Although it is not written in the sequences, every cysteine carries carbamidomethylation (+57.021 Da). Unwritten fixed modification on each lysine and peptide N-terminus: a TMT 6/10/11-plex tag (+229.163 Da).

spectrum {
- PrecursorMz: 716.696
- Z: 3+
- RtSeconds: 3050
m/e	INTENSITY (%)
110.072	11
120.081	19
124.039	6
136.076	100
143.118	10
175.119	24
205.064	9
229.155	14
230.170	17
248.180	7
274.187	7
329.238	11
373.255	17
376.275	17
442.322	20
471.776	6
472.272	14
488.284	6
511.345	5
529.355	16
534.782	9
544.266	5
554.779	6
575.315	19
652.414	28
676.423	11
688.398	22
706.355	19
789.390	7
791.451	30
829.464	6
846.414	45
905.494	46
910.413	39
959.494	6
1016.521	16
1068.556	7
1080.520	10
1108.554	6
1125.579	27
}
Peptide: VISFDNYGIGM(+15.99)MSDVVR
Conf.: 95%
Next best: none found
Mods: oxidation on M11
Elemental formula: C91[13C]4H151N22[15N]O29S2
Calculated monoisotopic mass: 2147.0594 Da
Matched intensity: 77%
Bond coverage: 15 of 16
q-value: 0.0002
Stretches of unproven order: G10-M11
Peak identities:
136.076 imm. Y
905.494 b6
846.414 y8-CH4SO
910.413 y8
791.451 b5
1125.579 b8
175.119 y1
442.322 b2
706.355 y6
120.081 imm. F
575.315 y5
230.170 cleaved tag
373.255 y3
1016.521 y10-CH4SO
529.355 b3
329.238 b1
676.423 b4
1080.520 y10
205.064 internal-GM(+15.99)
1068.556 b7
274.187 y2
789.390 y7-CH4SO
959.494 y9-CH4SO
1108.554 b8-NH3
488.284 y4
511.345 b3-H2O

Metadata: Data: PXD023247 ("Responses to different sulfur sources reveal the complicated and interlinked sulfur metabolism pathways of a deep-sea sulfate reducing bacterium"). Sample species: Oceanidesulfovibrio marinus. Experimental condition: run type: fraction series; strain: CS1; material: cells. The proteins underwent trypsin digestion. Data were collected with HCD fragmentation on Q Exactive Plus.